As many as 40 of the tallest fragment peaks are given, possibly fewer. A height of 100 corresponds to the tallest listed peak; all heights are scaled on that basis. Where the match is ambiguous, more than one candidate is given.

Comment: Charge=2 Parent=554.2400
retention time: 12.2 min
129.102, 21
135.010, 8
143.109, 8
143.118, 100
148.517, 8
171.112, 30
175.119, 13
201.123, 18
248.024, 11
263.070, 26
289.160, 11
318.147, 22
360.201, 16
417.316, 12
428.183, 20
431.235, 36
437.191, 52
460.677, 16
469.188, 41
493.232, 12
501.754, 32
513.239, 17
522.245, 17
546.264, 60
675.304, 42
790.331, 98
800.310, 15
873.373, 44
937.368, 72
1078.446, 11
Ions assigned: y1 +R at 175.12, y2 +N at 289.16, y3 +A at 360.20, y4 +A at 431.24, y5 +D at 546.26, y6 +E at 675.30, y7 +D at 790.33, y8 +M[Oxidation] at 937.37, y8^2 at 469.19, b2 +GI at 171.11, b3 +M[Oxidation] at 318.15, y8-64 at 873.37, y8-64^2 at 437.19, y8-17^2 at 460.68, a2 at 143.12, p-64^2 at 522.25, internal M[Oxidation]D at 263.07
Best candidate: GIM[Oxidation]DEDAANR
Confidence: near certain, 99%
Mods: oxidation on M3 | Error: -0.7 ppm | Share of listed intensity explained: 78% | Cleavages seen: 8 of 9 | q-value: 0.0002 | Taxon: Vibrio cholerae | Order not shown by the fragments: G1-I2

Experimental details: The sample analysed here came from Vibrio cholerae O1 biovar El Tor str. N16961. The sample: strain: N16961; material: membrane fraction; fraction: gel band 10. Enzyme: trypsin. Spectrometer: Orbitrap Fusion Lumos.